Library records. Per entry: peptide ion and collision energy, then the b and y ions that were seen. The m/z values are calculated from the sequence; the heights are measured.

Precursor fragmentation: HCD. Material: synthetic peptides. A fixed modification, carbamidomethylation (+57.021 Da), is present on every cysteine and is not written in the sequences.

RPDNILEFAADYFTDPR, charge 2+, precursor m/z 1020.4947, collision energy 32
175.1190=70 y1
254.1611=60 b2
272.1717=999 y2
369.1881=90 b3
798.3781=40 y6
838.4418=20 b7
1242.6113=80 b11
1671.8013=10 y14
1768.8177=220 b15

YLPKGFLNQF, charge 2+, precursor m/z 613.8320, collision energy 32
166.0863=350 y1
277.1547=410 b2
294.1448=110 y2
408.1878=60 y3
475.7584=110 y8(2+)
521.2719=30 y4
559.3239=20 b5
706.3923=110 b6
725.3617=30 y6
819.4763=120 b7
853.4567=50 y7
950.5094=999 y8
1061.5779=30 b9

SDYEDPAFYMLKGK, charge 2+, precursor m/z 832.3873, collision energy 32
147.1128=60 y1
203.0663=190 b2
204.1343=230 y2
332.2292=250 y3
366.1296=280 b3
445.3133=210 y4
495.1722=90 b4
527.7913=170 y9(2+)
576.3538=190 y5
585.3048=70 y10(2+)
731.3578=40 y12(2+)
739.4171=230 y6
778.2890=40 b7
886.4855=140 y7
925.3574=40 b8
957.5226=100 y8
1054.5754=999 y9
1088.4208=30 b9
1169.6023=320 y10
1298.6449=140 y11
1461.7083=40 y12

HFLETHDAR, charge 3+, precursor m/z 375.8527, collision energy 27
175.1190=140 y1
246.1561=999 y2
249.6246=709 y4(2+)
285.1346=599 b2
300.1484=480 y5(2+)
361.1830=969 y3
364.6697=100 y6(2+)
383.1876=50 b6(2+)
398.2187=220 b3
421.2118=250 y7(2+)
440.7010=100 b7(2+)
476.2196=10 b8(2+)
494.7460=230 y8(2+)
498.2419=370 y4
527.2612=300 b4
599.2896=370 y5
628.3090=130 b5
728.3322=440 y6
841.4163=70 y7